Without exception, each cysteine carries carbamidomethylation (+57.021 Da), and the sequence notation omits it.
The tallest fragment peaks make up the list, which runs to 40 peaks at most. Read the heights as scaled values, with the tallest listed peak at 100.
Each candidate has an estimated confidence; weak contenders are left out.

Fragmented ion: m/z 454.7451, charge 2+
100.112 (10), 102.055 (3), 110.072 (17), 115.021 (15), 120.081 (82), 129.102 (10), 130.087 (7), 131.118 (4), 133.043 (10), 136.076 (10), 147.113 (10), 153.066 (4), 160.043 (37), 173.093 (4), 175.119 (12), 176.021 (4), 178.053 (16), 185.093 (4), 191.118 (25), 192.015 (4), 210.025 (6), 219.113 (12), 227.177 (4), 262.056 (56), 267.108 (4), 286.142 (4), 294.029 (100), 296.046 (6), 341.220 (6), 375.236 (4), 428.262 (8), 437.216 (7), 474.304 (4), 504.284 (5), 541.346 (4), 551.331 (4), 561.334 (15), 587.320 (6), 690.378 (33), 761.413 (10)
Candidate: FAESVVTR, probability 99%
PTMs: none
Elemental formula: C40H65N11O13
Monoisotopic mass: 907.4763 Da
Error: -0.8 ppm
Intensity explained: 34%
Bonds covered: 6 of 7
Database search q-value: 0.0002
Neutral mass: 907.476 Da
Interpreted peaks: 120.081 imm F; 690.378 y6; 191.118 a2; 561.334 y5; 219.113 b2; 175.119 y1; 761.413 y7; 474.304 y4; 375.236 y3; 102.055 imm E

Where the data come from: The enzyme used for digestion was trypsin. For these measurements the instrument was Orbitrap Fusion. Note that fragments of known charge are reported as if singly charged.